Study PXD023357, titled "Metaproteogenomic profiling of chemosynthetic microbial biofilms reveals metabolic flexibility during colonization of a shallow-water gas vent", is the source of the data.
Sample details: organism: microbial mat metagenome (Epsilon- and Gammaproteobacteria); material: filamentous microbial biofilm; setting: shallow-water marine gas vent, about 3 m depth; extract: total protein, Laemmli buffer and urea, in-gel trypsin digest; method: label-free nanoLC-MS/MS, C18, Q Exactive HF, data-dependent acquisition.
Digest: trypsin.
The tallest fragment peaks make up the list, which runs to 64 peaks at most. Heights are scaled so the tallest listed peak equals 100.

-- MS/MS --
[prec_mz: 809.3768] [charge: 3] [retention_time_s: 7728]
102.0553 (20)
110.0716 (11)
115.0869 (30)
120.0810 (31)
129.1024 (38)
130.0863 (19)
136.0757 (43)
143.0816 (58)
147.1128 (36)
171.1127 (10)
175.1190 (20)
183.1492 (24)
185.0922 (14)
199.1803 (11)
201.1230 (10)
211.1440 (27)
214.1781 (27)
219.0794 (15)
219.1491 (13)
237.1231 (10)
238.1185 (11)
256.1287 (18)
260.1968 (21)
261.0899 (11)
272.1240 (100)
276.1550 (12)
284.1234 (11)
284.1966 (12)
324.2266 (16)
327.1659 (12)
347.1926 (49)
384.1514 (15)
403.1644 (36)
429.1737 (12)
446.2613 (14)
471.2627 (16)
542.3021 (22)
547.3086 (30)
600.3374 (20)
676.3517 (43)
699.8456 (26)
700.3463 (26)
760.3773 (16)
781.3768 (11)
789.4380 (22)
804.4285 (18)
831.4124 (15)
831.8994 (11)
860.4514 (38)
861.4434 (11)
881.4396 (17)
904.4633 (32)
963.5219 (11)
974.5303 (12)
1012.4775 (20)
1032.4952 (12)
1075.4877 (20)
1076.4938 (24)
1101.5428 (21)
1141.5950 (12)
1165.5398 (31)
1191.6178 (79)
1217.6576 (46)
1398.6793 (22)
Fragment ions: y1+ = 147.1128 | y2+ = 276.1550 | y3+ = 347.1926 | y4+ = 446.2613 | y5+ = 547.3086 | y6+ = 676.3517 | y7+ = 789.4380 | y8+ = 904.4633 | y11+ = 1165.5398 | y19++ = 1012.4775 | b2+ = 143.0816 | b3+ = 272.1240 | b4+ = 403.1644 | y1-H2O+ = 129.1024 | y1-NH3+ = 130.0863 | y11-CH4SO+ = 1101.5428 | a2+ = 115.0869 | int. PII = 324.2266 | int. PIIM[Oxidation] = 471.2627 | int. PIIM[Oxidation]A = 542.3021 | imm E = 102.0553
Possible peptides:
  AAEMPIIM[Oxidation]ASTEGGM[Oxidation]DIETVAEK (99%)
Chemical formula: C100H168N24O39S3 | Precursor mass error: +0.9 ppm | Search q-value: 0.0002 | Precursor neutral mass: 2425.109 Da | Residues the ladder does not order: P5-E12, G13-M15